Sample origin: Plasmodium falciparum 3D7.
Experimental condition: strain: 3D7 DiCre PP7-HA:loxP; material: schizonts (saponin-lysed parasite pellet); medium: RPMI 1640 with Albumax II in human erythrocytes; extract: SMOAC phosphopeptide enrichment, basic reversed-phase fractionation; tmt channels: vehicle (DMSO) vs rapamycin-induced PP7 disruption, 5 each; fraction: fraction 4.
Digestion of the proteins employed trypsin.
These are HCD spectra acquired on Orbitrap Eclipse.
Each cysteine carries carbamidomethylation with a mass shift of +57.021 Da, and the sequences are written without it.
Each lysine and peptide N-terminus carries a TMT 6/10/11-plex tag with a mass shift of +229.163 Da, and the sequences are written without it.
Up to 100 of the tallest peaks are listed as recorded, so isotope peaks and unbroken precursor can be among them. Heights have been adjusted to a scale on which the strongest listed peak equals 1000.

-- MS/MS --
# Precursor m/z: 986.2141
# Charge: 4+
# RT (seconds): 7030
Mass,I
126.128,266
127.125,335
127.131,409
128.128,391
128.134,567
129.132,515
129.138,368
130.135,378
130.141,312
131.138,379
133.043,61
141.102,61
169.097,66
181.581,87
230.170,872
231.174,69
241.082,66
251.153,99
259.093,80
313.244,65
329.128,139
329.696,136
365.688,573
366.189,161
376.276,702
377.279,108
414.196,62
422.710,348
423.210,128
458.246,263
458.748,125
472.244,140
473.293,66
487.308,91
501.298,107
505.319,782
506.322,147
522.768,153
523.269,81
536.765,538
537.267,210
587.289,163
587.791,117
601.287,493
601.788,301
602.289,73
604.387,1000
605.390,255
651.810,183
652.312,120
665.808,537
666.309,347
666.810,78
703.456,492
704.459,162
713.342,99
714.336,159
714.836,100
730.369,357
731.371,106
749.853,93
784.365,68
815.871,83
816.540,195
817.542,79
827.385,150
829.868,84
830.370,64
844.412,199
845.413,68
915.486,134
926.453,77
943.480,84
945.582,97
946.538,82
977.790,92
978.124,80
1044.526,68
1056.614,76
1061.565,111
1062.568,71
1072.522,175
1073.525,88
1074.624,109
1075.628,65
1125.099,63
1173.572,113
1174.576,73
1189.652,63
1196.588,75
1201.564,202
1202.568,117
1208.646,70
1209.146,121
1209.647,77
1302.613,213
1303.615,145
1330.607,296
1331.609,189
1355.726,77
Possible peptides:
  RDNDNVEEEPACFLKDT(ph)T(ph)DEELVVEK (99%)
Modifications: phosphorylation on T17 and phosphorylation on T18 | Formula: C153[13C]12H266N37[15N]3O64P2S | Theoretical neutral mass: 3940.8299 Da | Mass error: -0.7 ppm | Matched intensity: 88% | Backbone bonds with an ion: 18 of 25 | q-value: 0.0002 | Taxon: Plasmodium falciparum | Order not shown by the fragments: R1-D2, N3-D4, F13-T18
Peak assignments:
| m/z | ion |
|---|---|
| 126.128 | reporter ion |
| 127.125 | reporter ion |
| 127.131 | reporter ion |
| 128.128 | reporter ion |
| 128.134 | reporter ion |
| 129.132 | reporter ion |
| 129.138 | reporter ion |
| 130.135 | reporter ion |
| 130.141 | reporter ion |
| 131.138 | reporter ion |
| 133.043 | imm(C(cam)) |
| 141.102 | int PA-CO |
| 169.097 | int PA |
| 230.170 | intact tag |
| 231.174 | intact tag+i |
| 241.082 | int EE-H2O |
| 251.153 | b2(2+) |
| 259.093 | int EE |
| 329.128 | int PAC |
| 365.688 | b4(2+) |
| 366.189 | b4(2+)+i |
| 376.276 | y1 |
| 377.279 | y1+i |
| 414.196 | b5-NH3(2+) |
| 422.710 | b5(2+) |
| 423.210 | b5(2+)+i |
| 472.244 | b6(2+) |
| 473.293 | y6(2+) |
| 487.308 | y2-H2O |
| 501.298 | b2 |
| 505.319 | y2 |
| 506.322 | y2+i |
| 536.765 | b7(2+) |
| 537.267 | b7(2+)+i |
| 601.287 | b8(2+) |
| 601.788 | b8(2+)+i |
| 602.289 | b8(2+)+2i |
| 604.387 | y3 |
| 605.390 | y3+i |
| 665.808 | b9(2+) |
| 666.309 | b9(2+)+i |
| 666.810 | b9(2+)+2i |
| 703.456 | y4 |
| 704.459 | y4+i |
| 713.342 | b4-NH3 |
| 714.336 | b10(2+) |
| 714.836 | b10(2+)+i |
| 730.369 | b4 |
| 731.371 | b4+i |
| 749.853 | b11(2+) |
| 816.540 | y5 |
| 817.542 | y5+i |
| 827.385 | b5-NH3 |
| 829.868 | b12(2+) |
| 830.370 | b12(2+)+i |
| 844.412 | b5 |
| 845.413 | b5+i |
| 915.486 | a6 |
| 926.453 | b6-NH3 |
| 943.480 | b6 |
| 945.582 | y6 |
| 946.538 | int PACFLK |
| 1044.526 | a7 |
| 1056.614 | y7-H2O |
| 1072.522 | b7 |
| 1073.525 | b7+i |
| 1074.624 | y7 |
| 1075.628 | y7+i |
| 1173.572 | a8 |
| 1174.576 | a8+i |
| 1189.652 | y8 |
| 1201.564 | b8 |
| 1202.568 | b8+i |
| 1302.613 | a9 |
| 1303.615 | a9+i |
| 1330.607 | b9 |
| 1331.609 | b9+i |